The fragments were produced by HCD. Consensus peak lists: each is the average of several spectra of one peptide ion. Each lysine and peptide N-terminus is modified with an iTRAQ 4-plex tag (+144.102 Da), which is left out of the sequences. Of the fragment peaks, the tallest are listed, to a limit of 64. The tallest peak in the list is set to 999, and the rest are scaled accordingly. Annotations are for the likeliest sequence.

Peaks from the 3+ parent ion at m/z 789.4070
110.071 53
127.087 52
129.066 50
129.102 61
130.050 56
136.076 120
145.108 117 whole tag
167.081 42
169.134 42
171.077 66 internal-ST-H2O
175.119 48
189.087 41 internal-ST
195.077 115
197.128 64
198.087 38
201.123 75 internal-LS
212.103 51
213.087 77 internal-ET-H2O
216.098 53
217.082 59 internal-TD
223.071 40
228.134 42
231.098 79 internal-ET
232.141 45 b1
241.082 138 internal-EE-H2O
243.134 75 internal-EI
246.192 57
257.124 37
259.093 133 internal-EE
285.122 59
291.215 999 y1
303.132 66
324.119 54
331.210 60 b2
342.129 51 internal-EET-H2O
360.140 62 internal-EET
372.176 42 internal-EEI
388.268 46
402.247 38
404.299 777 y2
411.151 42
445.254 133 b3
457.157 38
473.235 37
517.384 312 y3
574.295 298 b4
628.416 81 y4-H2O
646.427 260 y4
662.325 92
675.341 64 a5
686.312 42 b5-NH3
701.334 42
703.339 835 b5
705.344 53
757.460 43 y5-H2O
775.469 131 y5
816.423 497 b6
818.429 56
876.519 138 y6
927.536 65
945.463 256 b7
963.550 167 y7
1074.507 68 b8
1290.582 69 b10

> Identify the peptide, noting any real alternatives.
SVNEEIEETDLSTEEIIK
Conf.: very strong

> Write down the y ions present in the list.
y1, y2, y3, y4, y5, y6 and y7.

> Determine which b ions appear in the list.
b1, b2, b3, b4, b5, b6, b7, b8 and b10.